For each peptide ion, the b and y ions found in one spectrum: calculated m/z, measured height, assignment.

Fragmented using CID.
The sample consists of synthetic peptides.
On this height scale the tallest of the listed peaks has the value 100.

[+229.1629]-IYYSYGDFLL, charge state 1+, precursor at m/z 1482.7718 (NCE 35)
506.318 8 b2
669.381 15 b3
756.413 16 b4
919.476 12 b5
976.498 9 b6
1091.525 100 b7
1140.525 2 y9
1238.593 68 b8
1351.677 88 b9

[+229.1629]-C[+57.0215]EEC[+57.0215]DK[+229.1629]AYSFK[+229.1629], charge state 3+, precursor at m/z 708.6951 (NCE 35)
376.276 6 y1
390.201 4 b1
519.243 6 b2
523.344 6 y2
601.371 100 y6^2
610.376 14 y3
640.804 13 b6^2
648.286 7 b3
658.884 6 y7^2
676.323 22 b7^2
738.900 12 y8^2
757.855 13 b8^2
773.440 12 y4
801.371 7 b9^2
803.421 11 y9^2
808.317 2 b4
844.477 7 y5
867.942 11 y10^2
874.905 3 b10^2
923.344 51 b5
1201.734 1 y6

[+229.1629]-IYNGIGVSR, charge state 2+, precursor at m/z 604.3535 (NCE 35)
175.119 5 y1
262.151 3 y2
343.254 36 b1
361.219 1 y3
418.241 9 y4
506.318 16 b2
531.325 4 y5
588.346 16 y6
620.361 14 b3
677.382 27 b4
702.389 23 y7
790.466 37 b5
847.488 44 b6
865.453 100 y8
946.556 36 b7
1033.588 28 b8

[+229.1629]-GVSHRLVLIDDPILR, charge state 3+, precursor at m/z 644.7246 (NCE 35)
383.730 2 b5^2
489.806 2 b7^2
498.340 43 y4
546.348 3 b8^2
602.890 2 b9^2
613.367 6 y5
660.404 10 b10^2
717.917 100 b11^2
766.452 2 b5
823.491 5 y14^2
879.536 3 b6

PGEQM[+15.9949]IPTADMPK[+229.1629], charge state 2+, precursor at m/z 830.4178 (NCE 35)
284.124 4 b3
376.276 7 y1
412.183 6 b4
473.328 20 y2
494.770 9 y7^2
559.218 6 b5
604.369 25 y3
672.302 27 b6
719.396 8 y4
753.381 2 y11^2
769.355 2 b7
790.433 5 y5
870.403 1 b8
891.481 2 y6
941.440 4 b9
988.534 100 y7
1056.467 14 b10
1101.618 7 y8
1187.507 3 b11
1248.653 3 y9

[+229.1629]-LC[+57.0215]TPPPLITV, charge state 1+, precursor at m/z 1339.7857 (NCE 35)
503.285 9 b2
542.355 3 y5
604.333 35 b3
639.408 17 y6
701.385 2 b4
736.460 100 y7
798.438 2 b5
837.508 5 y8
997.539 1 y9
1008.575 31 b7
1121.659 84 b8
1222.707 34 b9

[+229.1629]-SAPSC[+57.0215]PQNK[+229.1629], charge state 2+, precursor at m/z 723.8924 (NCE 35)
317.202 22 b1
358.219 4 y4^2
376.276 10 y1
388.239 55 b2
438.234 4 y5^2
481.750 2 y6^2
490.319 15 y2
530.276 14 y7^2
565.795 10 y8^2
572.324 12 b4
618.377 1 y3
732.355 14 b5
875.461 7 y5
957.466 5 b7
962.493 10 y6
1059.545 100 y7
1071.509 9 b8
1130.583 19 y8

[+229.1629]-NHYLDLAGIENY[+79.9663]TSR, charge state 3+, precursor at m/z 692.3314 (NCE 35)
241.140 1 b2^2
262.151 4 y2
303.618 1 y4^2
322.671 10 b3^2
344.213 2 b1
360.639 1 y5^2
363.199 6 y3
379.213 11 b4^2
425.161 3 y6^2
436.727 87 b5^2
481.272 20 b2
493.269 74 b6^2
510.213 8 y8^2
528.787 70 b7^2
545.732 16 y9^2
557.298 100 b8^2
602.274 11 y10^2
606.228 14 y4
613.840 31 b9^2
644.335 18 b3
659.787 66 y11^2
678.361 43 b10^2
716.329 4 y12^2
720.271 39 y5
735.383 10 b11^2
757.419 4 b4
797.861 3 y13^2
849.314 30 y6
856.898 16 b12^2
866.391 2 y14^2
872.446 11 b5
907.422 8 b13^2
950.938 5 b14^2
962.398 17 y7
985.530 11 b6
1019.419 73 y8
1056.568 13 b7
1090.456 19 y9
1113.589 7 b8
1203.541 4 y10
1226.673 10 b9
1318.568 4 y11

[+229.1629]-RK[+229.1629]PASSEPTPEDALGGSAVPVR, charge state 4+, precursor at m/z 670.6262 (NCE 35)
371.240 13 y3
372.268 3 b2^2
428.256 2 y9^2
470.309 14 y4
471.614 4 b9^3
541.346 8 y5
546.979 2 b11^3
585.809 8 y12^2
607.867 1 b7^2
609.000 15 b13^3
628.378 6 y6
634.336 2 y13^2
646.695 100 b14^3
656.393 2 b8^2
685.399 30 y7
706.917 3 b9^2
713.720 27 b17^3
737.399 43 b18^3
742.421 25 y8
743.529 9 b2
770.422 53 b19^3
841.423 1 y17^2
855.505 2 y9
877.478 2 b12^2
912.996 14 b13^2
969.538 4 b14^2

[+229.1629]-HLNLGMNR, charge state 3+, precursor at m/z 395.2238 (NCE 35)
175.119 1 y1
240.660 2 b2^2
289.162 6 y2
295.658 4 y5^2
297.682 100 b3^2
352.679 3 y6^2
354.224 41 b4^2
367.229 22 b1
382.734 15 b5^2
409.221 3 y7^2
420.202 12 y3
477.224 61 y4
480.313 10 b2
590.308 24 y5
594.356 11 b3
704.351 5 y6

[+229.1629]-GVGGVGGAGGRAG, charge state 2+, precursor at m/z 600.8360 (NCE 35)
244.632 2 y6^2
273.143 3 y7^2
287.192 19 b1
301.654 2 y8^2
351.188 7 y9^2
360.199 3 y4
386.260 25 b2
417.220 8 y5
443.282 46 b3
457.744 12 y12^2
488.258 22 y6
500.303 49 b4
527.801 100 b11^2
545.279 36 y7
563.320 45 b12^2
656.393 50 b6
701.369 28 y9
713.414 50 b7
758.390 45 y10
784.451 28 b8
815.412 39 y11
841.473 41 b9
898.494 33 b10
914.480 34 y12
1125.633 1 b12

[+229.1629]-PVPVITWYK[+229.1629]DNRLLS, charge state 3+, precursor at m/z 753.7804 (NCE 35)
301.685 1 y5^2
426.291 14 b2
488.319 2 y4
537.827 2 y7^2
602.362 48 y5
619.359 3 y8^2
622.413 8 b4
712.398 3 y9^2
717.389 9 y6
735.497 18 b5
762.922 1 y10^2
771.976 6 b9^2
819.464 4 y11^2
829.490 100 b10^2
836.544 5 b6
886.511 6 b11^2
917.525 40 y13^2
964.562 1 b12^2
967.059 2 y14^2
1021.104 5 b13^2
1022.624 2 b7
1074.647 2 y7
1237.710 3 y8
1423.790 1 y9
1524.837 2 y10